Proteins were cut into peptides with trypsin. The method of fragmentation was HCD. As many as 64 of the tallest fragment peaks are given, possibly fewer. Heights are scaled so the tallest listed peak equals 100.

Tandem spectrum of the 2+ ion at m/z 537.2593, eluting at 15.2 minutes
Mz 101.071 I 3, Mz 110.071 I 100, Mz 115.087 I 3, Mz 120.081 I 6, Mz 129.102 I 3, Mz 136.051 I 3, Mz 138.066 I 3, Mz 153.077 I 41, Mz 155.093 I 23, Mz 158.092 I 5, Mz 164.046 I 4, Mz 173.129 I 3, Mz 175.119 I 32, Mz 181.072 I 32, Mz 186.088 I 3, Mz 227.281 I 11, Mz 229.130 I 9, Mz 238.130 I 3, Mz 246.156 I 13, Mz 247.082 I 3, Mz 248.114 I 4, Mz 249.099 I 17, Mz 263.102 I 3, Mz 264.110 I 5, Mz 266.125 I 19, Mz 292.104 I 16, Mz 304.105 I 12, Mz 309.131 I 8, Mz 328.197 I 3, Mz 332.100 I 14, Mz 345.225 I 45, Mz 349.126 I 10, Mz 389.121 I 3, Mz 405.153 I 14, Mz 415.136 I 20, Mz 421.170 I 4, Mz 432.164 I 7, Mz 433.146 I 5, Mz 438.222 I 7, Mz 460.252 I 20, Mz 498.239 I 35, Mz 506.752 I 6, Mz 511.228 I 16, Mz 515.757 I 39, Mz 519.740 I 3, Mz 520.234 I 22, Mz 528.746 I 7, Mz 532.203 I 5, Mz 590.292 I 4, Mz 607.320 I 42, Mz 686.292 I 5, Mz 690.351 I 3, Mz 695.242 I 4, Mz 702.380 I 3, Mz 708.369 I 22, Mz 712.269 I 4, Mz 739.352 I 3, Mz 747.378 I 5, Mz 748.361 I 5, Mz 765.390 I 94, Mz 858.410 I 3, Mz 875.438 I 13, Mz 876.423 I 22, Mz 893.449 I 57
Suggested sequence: (carb)-HQGTFDVAR (0.90)
Modifications: carbamylation on the N-terminus
Formula: C45H68N16O15
Calculated mass: 1072.5050 Da
Error: -0.9 ppm
Intensity explained: 67%
Backbone bonds with an ion: 8 of 8
Stretches of unproven order: none
Assignments:
ion	m/z
imm Q	101.07
imm H	110.07
imm F	120.08
a_1	153.08
y_1-NH3	158.09
y_1	175.12
b_1	181.07
internal-QG	186.09
y_2-NH3	229.13
y_2	246.16
internal-FD	263.10
b_2-NH3	292.10
b_2	309.13
y_3-NH3	328.20
y_3	345.23
b_3-NH3	349.13
internal-GTFD	421.17
y_8-H2O 2+	438.22
y_4	460.25
precursor-NH3 2+	528.75
y_5-NH3	590.29
y_5	607.32
y_6-H2O	690.35
y_6	708.37
b_6-NH3	712.27
y_7-H2O	747.38
y_7-NH3	748.36
y_7	765.39
y_8-H2O	875.44
y_8-NH3	876.42
y_8	893.45